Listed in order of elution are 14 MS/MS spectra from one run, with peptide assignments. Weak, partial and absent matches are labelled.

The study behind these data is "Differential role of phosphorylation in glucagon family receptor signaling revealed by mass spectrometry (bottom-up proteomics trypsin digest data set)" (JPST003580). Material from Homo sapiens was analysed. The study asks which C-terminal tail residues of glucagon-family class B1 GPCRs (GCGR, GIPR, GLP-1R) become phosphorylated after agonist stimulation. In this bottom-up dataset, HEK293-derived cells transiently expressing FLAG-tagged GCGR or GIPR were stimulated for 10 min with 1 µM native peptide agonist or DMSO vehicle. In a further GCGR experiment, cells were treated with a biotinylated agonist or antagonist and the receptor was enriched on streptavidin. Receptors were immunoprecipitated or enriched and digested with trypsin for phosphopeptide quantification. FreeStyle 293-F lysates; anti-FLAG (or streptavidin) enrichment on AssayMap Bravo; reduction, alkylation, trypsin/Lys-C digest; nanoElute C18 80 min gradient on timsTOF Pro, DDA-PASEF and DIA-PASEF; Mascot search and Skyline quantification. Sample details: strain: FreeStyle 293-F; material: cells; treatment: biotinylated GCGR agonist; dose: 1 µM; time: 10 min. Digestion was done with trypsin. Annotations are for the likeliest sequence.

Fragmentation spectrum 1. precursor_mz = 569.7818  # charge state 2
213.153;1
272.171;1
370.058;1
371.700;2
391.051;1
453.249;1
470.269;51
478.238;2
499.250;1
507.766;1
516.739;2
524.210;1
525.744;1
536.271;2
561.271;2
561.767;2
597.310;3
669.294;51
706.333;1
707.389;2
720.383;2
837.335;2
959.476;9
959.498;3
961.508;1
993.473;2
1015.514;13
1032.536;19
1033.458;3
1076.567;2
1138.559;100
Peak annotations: 470.269 is y(4); 669.294 is b(7); 453.249 is y(4)-NH3; 993.473 is y(9)-NH3; 525.744 is y(10)-NH3(2+); 561.271 is precursor-NH3(2+); 1138.559 is precursor
Hits:
#1 AGPGDRDPPTR | tentative, 60%
#2 something unlisted | tentative, 40%
Measured neutral mass: 1137.549 Da

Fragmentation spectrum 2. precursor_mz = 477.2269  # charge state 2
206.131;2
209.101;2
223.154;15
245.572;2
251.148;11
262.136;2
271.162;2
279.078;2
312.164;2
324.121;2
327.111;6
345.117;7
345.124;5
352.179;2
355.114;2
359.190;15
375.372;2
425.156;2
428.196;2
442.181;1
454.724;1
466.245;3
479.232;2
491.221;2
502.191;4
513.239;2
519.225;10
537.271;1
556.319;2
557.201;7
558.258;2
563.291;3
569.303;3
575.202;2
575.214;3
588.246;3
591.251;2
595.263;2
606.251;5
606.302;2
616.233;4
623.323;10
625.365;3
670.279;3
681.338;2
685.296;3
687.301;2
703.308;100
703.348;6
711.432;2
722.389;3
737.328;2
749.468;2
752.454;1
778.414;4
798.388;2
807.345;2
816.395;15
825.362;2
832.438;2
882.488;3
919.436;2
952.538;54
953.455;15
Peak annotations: 262.136 is y(2); 359.190 is y(3); 519.225 is y(4); 606.251 is y(5); 703.308 is y(6); 816.395 is y(7); 251.148 is b(2); 595.263 is b(5); 807.345 is b(7); 502.191 is y(4)-NH3; 588.246 is y(5)-H2O; 685.296 is y(6)-H2O; 798.388 is y(7)-H2O; 223.154 is a(2); 327.111 is PSC[Carbamidomethyl]-H2O internal; 345.124 is PSC[Carbamidomethyl] internal; 557.201 is PSC[Carbamidomethyl]PD internal
Hits:
#1 HLPSC[Carbamidomethyl]PDK | firm, 99%
Molecular formula: C40H64N12O13S
Calculated monoisotopic mass: 952.4437 Da
Measured neutral mass: 952.439 Da
Order taken from the database: none

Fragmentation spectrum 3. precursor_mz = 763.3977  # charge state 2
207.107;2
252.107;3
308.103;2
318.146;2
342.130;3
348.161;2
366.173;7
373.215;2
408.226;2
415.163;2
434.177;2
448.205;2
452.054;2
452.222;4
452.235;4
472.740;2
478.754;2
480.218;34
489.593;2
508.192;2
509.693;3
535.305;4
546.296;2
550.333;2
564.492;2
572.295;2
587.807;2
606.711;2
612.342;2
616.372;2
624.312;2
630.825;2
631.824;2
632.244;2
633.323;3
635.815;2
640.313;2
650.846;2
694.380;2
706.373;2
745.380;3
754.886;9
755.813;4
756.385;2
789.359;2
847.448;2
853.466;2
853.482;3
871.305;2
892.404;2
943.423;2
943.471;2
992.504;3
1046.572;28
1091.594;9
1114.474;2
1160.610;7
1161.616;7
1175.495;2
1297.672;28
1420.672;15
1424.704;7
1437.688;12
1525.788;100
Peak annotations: 535.305 is y(5); 1046.572 is y(10); 1160.610 is y(11); 1297.672 is y(12); 366.173 is b(3); 480.218 is b(4); 892.404 is b(8); 616.372 is y(6)-H2O; 572.295 is y(11)-NH3(2+); 348.161 is b(3)-H2O; 630.825 is b(12)-H2O(2+); 452.222 is a(4); 754.886 is precursor-NH3(2+); 1161.616 is y(11) isotope
Hits:
#1 VEHNPDLSVTVSTK | good, 90%
Molecular formula: C65H108N18O24
Calculated monoisotopic mass: 1524.7784 Da
Measured neutral mass: 1524.781 Da
Order taken from the database: V1-E2, P5-S8, T10-K14

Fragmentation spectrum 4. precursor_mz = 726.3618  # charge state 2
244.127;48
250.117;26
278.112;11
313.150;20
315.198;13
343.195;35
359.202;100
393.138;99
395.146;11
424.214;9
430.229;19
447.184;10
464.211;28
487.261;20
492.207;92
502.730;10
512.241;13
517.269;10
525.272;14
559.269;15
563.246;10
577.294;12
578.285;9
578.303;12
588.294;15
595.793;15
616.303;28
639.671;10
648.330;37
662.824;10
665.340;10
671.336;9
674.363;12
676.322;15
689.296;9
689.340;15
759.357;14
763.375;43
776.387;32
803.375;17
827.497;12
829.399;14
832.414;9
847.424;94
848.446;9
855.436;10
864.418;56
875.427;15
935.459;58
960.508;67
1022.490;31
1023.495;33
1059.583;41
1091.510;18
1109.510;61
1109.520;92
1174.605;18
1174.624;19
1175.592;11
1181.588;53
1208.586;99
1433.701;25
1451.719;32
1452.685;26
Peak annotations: 359.202 is y(3); 487.261 is y(4); 616.303 is y(5); 763.375 is y(6); 864.418 is y(7); 935.459 is y(8); 1022.490 is y(9); 1109.520 is y(10); 1208.586 is y(11); 244.127 is b(3); 343.195 is b(4); 430.229 is b(5); 517.269 is b(6); 588.294 is b(7); 689.340 is b(8); 1091.510 is y(10)-H2O; 595.793 is y(11)-H2O(2+); 671.336 is b(8)-H2O; 313.150 is QPS internal; 1023.495 is y(9) isotope
Hits:
#1 SGVVSSATFEQPSR | firm, 99%
Molecular formula: C61H98N18O23
Calculated monoisotopic mass: 1450.7052 Da
Measured neutral mass: 1450.709 Da
Order taken from the database: S1-V3, P12-R14

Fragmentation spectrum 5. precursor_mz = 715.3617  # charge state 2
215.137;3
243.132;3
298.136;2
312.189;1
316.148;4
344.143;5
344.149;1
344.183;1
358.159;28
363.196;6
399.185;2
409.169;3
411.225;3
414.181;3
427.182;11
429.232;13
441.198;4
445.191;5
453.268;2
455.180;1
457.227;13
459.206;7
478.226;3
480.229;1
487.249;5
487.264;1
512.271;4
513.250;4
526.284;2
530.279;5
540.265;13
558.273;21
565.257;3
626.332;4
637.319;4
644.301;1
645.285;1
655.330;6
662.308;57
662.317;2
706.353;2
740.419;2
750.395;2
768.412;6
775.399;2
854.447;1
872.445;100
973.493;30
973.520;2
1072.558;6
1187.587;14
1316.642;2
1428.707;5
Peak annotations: 363.196 is y(3); 478.226 is y(4); 565.257 is y(5); 662.308 is y(6); 775.399 is y(7); 872.445 is y(8); 973.493 is y(9); 487.249 is y(9)(2+); 1072.558 is y(10); 1187.587 is y(11); 1316.642 is y(12); 243.132 is b(2); 358.159 is b(3); 457.227 is b(4); 558.273 is b(5); 655.330 is b(6); 768.412 is b(7); 644.301 is y(6)-H2O; 645.285 is y(6)-NH3; 540.265 is b(5)-H2O; 637.319 is b(6)-H2O; 750.395 is b(7)-H2O; 215.137 is a(2); 429.232 is a(4); 530.279 is a(5); 740.419 is a(7); 706.353 is precursor-H2O(2+); 298.136 is DVT-H2O internal; 312.189 is TPI internal; 316.148 is DVT internal; 344.143 is EDV internal; 445.191 is EDVT internal
Hits:
#1 IEDVTPIPSDSTR | firm, 99%
Molecular formula: C60H100N16O24
Calculated monoisotopic mass: 1428.7096 Da
Measured neutral mass: 1428.709 Da
Order taken from the database: S11-R13

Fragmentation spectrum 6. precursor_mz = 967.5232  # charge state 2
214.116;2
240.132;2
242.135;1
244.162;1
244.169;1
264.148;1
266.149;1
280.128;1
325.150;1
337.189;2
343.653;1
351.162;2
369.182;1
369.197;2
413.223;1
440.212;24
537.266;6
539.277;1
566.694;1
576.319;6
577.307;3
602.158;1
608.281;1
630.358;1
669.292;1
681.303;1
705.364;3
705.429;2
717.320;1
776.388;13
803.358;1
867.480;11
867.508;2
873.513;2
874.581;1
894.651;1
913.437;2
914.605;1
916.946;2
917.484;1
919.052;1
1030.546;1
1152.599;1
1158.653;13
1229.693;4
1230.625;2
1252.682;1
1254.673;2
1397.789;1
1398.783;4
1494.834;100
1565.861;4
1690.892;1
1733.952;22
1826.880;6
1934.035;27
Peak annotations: 244.162 is y(2); 705.429 is y(7); 873.513 is y(9); 1158.653 is y(12); 1229.693 is y(13); 1397.789 is y(15); 1494.834 is y(16); 1565.861 is y(17); 1733.952 is y(19); 867.480 is y(19)(2+); 369.182 is b(4); 440.212 is b(5); 537.266 is b(6); 705.364 is b(8); 776.388 is b(9); 1690.892 is b(19); 280.128 is b(3)-H2O; 351.162 is b(4)-H2O; 1934.035 is precursor; 266.149 is APP internal; 337.189 is PAAP internal
Hits:
#1 AEPAAPPAAPSTPAPPPAVPK | good, 90%
Molecular formula: C89H140N22O26
Calculated monoisotopic mass: 1933.0309 Da
Measured neutral mass: 1933.032 Da
Order taken from the database: A1-E2, P3-A4, P7-A8, P10-T12, P13-A14, P15-V19, P20-K21

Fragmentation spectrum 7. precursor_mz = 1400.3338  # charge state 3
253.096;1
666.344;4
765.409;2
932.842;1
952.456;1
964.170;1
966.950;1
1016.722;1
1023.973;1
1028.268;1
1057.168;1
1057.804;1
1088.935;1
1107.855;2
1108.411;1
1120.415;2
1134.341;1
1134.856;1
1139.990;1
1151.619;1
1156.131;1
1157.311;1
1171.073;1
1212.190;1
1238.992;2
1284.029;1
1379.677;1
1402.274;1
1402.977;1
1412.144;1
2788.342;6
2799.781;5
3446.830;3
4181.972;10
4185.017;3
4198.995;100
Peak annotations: 666.344 is y(5); 765.409 is y(6); 4198.995 is precursor
Hits:
#1 TAQALAQLAAQHSQSGSTTTSSWDM[Oxidation]GSTTQSPSLVQYDLK | tentative, 50%
#2 TAQALAQLAAQHSQSGSTTTSSW[Oxidation]DMGSTTQSPSLVQYDLK | speculative, 5%
#3 something unlisted | tentative, 45%
Measured neutral mass: 4197.980 Da

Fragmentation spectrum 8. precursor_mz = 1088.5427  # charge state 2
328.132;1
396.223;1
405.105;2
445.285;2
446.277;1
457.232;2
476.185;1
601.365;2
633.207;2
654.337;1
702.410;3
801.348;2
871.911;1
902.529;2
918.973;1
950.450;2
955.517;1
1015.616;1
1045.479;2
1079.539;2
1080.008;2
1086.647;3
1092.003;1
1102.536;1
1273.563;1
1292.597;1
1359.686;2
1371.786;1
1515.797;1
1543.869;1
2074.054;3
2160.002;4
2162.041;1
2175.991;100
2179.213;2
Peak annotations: 445.285 is y(4); 601.365 is y(6); 702.410 is y(7); 902.529 is y(9); 1015.616 is y(10); 1086.647 is y(11); 1371.786 is y(14); 1543.869 is y(16); 405.105 is b(3); 633.207 is b(5); 1079.539 is precursor-H2O(2+)
Hits:
#1 C[Carbamidomethyl]EDVETAEGVALTVTGVAQVK | good, 90%
Molecular formula: C91H154N24O35S
Calculated monoisotopic mass: 2175.0729 Da
Measured neutral mass: 2175.071 Da
Order taken from the database: C1-D3, V4-E5, T6-A7, E8-V10, T13-V14, G16-V17, A18-K21

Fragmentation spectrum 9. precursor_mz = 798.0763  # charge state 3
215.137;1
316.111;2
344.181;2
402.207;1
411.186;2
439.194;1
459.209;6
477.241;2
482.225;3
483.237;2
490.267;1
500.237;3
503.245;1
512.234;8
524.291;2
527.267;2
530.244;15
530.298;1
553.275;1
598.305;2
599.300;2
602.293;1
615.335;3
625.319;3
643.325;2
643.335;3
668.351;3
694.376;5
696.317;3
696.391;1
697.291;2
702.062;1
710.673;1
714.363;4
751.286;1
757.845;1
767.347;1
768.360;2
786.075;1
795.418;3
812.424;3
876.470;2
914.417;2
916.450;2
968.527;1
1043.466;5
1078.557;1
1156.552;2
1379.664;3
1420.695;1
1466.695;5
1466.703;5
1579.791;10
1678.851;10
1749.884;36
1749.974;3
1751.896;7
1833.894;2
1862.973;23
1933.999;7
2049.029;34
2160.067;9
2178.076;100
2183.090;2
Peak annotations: 694.376 is y(5); 1379.664 is y(12); 1466.695 is y(13); 1579.791 is y(14); 1678.851 is y(15); 1749.884 is y(16); 1862.973 is y(17); 1933.999 is y(18); 2049.029 is y(19); 2178.076 is y(20); 215.137 is b(2); 344.181 is b(3); 459.209 is b(4); 530.244 is b(5); 643.325 is b(6); 714.363 is b(7); 2160.067 is y(20)-H2O; 512.234 is b(5)-H2O; 625.319 is b(6)-H2O; 795.418 is b(8)-H2O; 615.335 is a(6); 316.111 is EDA internal
Hits:
#1 TIEDAIAVLSVAEEAADRHPER | good, 90%
Molecular formula: C101H166N30O37
Calculated monoisotopic mass: 2391.2030 Da
Measured neutral mass: 2391.207 Da
Order taken from the database: T1-I2, V11-D17, R18-R22

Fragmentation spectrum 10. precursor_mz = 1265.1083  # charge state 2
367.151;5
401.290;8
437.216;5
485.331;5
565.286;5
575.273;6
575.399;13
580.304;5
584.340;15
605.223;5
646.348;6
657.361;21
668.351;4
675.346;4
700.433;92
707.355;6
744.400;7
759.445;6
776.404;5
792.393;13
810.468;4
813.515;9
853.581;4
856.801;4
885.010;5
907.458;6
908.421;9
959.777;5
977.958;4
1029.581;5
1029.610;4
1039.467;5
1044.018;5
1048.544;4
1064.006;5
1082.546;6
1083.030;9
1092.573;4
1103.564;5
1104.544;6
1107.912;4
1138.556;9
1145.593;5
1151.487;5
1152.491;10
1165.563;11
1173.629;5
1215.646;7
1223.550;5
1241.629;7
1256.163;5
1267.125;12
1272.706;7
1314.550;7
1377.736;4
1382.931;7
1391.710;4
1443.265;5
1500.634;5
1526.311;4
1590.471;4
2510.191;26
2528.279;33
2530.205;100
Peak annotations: 401.290 is y(3); 700.433 is y(6); 813.515 is y(7); 1029.581 is y(9); 1215.646 is y(11); 1082.546 is y(19)(2+); 792.393 is b(7); 1151.487 is b(10); 1314.550 is b(11); 1500.634 is b(13)
Hits:
#1 MAYVVDLDDEYADTDIPTTLIR | good, 90%
Molecular formula: C111H173N25O40S
Calculated monoisotopic mass: 2528.1992 Da
Measured neutral mass: 2528.202 Da
Order taken from the database: M1-Y3, V4-L7, D8-E10, A12-D13, T14-D15, P17-T19, L20-R22

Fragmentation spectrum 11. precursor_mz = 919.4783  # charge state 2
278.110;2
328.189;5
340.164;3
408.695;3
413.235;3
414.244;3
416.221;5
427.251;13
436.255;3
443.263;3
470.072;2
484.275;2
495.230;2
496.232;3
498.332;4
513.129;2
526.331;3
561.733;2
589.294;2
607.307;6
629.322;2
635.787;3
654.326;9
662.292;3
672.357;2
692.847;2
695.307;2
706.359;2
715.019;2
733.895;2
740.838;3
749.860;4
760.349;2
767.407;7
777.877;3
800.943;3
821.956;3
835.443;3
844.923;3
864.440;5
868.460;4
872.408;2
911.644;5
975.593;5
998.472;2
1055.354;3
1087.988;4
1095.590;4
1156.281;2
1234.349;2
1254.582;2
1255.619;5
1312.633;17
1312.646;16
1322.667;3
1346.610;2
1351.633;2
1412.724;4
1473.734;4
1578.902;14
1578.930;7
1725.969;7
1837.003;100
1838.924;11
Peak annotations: 436.255 is y(4); 654.326 is y(6); 767.407 is y(7); 1095.590 is y(11); 1255.619 is y(12); 1312.633 is y(13); 706.359 is y(14)(2+); 427.251 is b(4); 526.331 is b(5)
Hits:
#1 VVLDVGC[Carbamidomethyl]GTGILSMFAAK | good, 90%
Molecular formula: C81H136N20O24S2
Calculated monoisotopic mass: 1836.9478 Da
Measured neutral mass: 1836.942 Da
Order taken from the database: V1-D4, G8-I11, S13-M14, F15-K18

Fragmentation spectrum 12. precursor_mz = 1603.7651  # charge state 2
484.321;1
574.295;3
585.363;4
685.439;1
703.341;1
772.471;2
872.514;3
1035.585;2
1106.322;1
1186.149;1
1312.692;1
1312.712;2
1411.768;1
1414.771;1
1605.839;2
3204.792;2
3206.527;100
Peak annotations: 484.321 is y(4); 585.363 is y(5); 872.514 is y(8); 1035.585 is y(9); 1312.692 is y(11); 1411.768 is y(12); 574.295 is b(5); 703.341 is b(6)
Hits:
#1 NQAFIEMNTEEAANTMVNYYTSVTPVLR | good, 90%
Molecular formula: C139H216N36O47S2
Calculated monoisotopic mass: 3205.5060 Da
Measured neutral mass: 3205.516 Da
Order taken from the database: N1-I5, M7-M16, N18-Y19, T21-V23, P25-R28

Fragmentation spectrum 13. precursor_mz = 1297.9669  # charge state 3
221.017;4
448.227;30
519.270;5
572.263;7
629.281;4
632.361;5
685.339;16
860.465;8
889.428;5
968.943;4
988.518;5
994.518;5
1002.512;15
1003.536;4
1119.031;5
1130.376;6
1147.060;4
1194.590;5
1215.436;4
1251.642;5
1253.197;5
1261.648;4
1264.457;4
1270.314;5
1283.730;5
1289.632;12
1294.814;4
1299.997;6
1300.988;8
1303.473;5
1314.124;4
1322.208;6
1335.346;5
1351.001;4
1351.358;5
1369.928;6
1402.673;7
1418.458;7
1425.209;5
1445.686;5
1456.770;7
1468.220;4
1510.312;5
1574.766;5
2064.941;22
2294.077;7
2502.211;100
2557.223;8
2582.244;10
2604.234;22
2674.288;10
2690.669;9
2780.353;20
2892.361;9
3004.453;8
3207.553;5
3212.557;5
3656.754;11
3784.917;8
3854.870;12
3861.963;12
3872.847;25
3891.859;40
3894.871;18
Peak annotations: 519.270 is y(4); 860.465 is y(7); 988.518 is y(8); 968.943 is y(17)(2+); 2064.941 is y(18); 2674.288 is y(25); 1445.686 is y(27)(2+); 3207.553 is y(30); 685.339 is b(6); 889.428 is b(8); 1002.512 is b(9); 1289.632 is b(12); 2502.211 is b(25); 3891.859 is precursor
Hits:
#1 VDDEILGFISEATPLGGIQAASTESC[Carbamidomethyl]NQQLDLALC[Carbamidomethyl]R | good, 90%
Molecular formula: C164H267N45O60S2
Calculated monoisotopic mass: 3890.8666 Da
Measured neutral mass: 3890.879 Da
Order taken from the database: V1-L6, G7-F8, S10-E11, T13-I18, A20-S25, C26-Q28, L30-L32, A33-R36

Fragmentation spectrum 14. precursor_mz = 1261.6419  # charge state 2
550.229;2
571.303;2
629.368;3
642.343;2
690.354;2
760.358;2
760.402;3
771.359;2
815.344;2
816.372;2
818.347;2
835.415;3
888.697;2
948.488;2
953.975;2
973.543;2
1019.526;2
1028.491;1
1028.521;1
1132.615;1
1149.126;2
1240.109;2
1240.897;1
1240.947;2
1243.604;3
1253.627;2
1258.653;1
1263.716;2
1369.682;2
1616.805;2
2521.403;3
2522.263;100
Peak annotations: 550.229 is y(4); 815.344 is y(6); 1243.604 is y(10); 1616.805 is y(13); 835.415 is b(8); 1019.526 is b(10); 1132.615 is b(11)
Hits:
#1 TEVSLSAFALLFSELVQHC[Carbamidomethyl]QSR | good, 90%
Molecular formula: C111H176N30O35S
Calculated monoisotopic mass: 2521.2635 Da
Measured neutral mass: 2521.269 Da
Order taken from the database: T1-F8, S13-V16, Q17-H18, C19-R22